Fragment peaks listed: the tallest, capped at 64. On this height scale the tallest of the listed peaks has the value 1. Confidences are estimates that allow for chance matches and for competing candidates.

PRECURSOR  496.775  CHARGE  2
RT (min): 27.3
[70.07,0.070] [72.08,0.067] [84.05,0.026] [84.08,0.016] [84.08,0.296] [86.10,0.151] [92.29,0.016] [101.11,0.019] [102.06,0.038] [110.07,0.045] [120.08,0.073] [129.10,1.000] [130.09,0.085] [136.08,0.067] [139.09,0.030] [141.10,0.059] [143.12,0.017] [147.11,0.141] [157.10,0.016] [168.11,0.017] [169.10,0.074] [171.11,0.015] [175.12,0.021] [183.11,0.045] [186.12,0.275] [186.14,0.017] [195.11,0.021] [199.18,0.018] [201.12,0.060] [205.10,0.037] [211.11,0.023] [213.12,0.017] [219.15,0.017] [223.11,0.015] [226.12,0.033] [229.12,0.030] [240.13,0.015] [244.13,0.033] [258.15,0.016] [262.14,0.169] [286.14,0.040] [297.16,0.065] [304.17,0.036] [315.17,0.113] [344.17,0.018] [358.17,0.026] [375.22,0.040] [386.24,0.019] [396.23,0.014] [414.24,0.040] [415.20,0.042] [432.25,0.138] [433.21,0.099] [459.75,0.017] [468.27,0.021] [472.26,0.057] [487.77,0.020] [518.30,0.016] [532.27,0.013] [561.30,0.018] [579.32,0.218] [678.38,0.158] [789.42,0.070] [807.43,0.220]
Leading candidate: GKEVFGLDK
Est. probability: 0.99
Matched intensity: 85%; Cleavages seen: 8 of 8; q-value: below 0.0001; Protein: Glutamine amidotransferase domain-containing protein (FUG_LOCUS89264, A0A2H3HSQ6); Measured neutral mass: 991.535 Da
Interpreted peaks: 72.08 [imm V], 84.05 [imm E-H2O], 84.08 [imm K-NH3], 86.10 [imm L/I], 101.11 [imm K], 102.06 [imm E], 120.08 [imm F], 129.10 [y1-H2O], 130.09 [y1-NH3], 143.12 [GL-CO internal], 147.11 [y1], 168.11 [b2-H2O], 169.10 [b2-NH3], 171.11 [GL internal], 186.12 [b2], 201.12 [EV-CO internal], 205.10 [FG internal], 211.11 [EV-H2O internal], 229.12 [EV internal], 240.13 [KE-H2O internal], 244.13 [y2-H2O], 258.15 [KE internal], 262.14 [y2], 286.14 [GLD internal], 297.16 [b3-H2O], 304.17 [VFG internal], 315.17 [b3], 375.22 [y3], 386.24 [a4], 396.23 [b4-H2O], 414.24 [b4], 432.25 [y4], 433.21 [EVFG internal], 459.75 [y8-NH3²⁺], 468.27 [y8²⁺], 487.77 [p-H2O²⁺], 561.30 [b5], 579.32 [y5], 678.38 [y6], 789.42 [y7-H2O], 807.43 [y7]

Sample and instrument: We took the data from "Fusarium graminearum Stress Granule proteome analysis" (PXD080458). Species sampled: Fusarium graminearum. The study characterises heat shock-induced stress granule-like structures in the wheat pathogen Fusarium graminearum, using purification followed by RNA-seq and proteomics. Proteins in the stress granule-enriched fraction were compared with whole-cell lysate under heat shock to find putative stress granule components, such as the mRNA export factor FgYra1. Digestion: trypsin. The spectra were recorded on Q Exactive.